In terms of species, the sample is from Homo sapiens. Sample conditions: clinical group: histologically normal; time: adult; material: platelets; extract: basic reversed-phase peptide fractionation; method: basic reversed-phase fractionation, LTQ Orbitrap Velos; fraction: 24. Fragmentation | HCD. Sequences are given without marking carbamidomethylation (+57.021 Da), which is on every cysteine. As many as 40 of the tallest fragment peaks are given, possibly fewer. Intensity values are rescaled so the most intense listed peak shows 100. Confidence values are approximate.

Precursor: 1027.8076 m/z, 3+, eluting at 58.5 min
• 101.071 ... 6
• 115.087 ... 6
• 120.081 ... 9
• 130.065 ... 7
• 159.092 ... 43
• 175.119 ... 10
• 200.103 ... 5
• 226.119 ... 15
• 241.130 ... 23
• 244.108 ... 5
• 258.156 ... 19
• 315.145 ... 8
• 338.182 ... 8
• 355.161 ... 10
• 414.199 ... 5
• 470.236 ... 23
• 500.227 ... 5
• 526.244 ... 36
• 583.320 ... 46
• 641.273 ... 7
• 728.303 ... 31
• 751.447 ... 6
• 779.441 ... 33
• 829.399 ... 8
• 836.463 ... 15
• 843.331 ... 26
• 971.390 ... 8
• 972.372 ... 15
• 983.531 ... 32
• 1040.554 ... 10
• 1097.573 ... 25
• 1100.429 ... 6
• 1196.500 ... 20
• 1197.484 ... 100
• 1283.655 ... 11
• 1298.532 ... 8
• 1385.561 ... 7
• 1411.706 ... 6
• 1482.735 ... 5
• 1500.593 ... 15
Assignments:
101.071 → immonium Q
120.081 → immonium F
159.092 → immonium W
175.119 → y1
200.103 → int(QA)
226.119 → int(PQ)
241.130 → b2-NH3
244.108 → int(GW)
258.156 → b2
315.145 → int(WQ)
338.182 → y2
355.161 → int(PQE)
414.199 → int(QAVD)
470.236 → b4
526.244 → y4
583.320 → b5
641.273 → y5
728.303 → y6
751.447 → a7
779.441 → b7
836.463 → b8
843.331 → y7
972.372 → y8
983.531 → b9
1040.554 → b10
1097.573 → b11
1100.429 → y9
1197.484 → y10
1283.655 → b12
1298.532 → y11
1385.561 → y12
1411.706 → b13
1500.593 → y13
Proposed peptide: TRPDLPVGFGGWQAVDSTPQEN(deam)SDGMYR (prob. 98%)
Formula: C133H197N37O46S | Monoisotopic mass: 3080.3934 Da | Bond coverage: 22 of 27 | Protein's organism: Homo sapiens | Observed mass: 3080.401 Da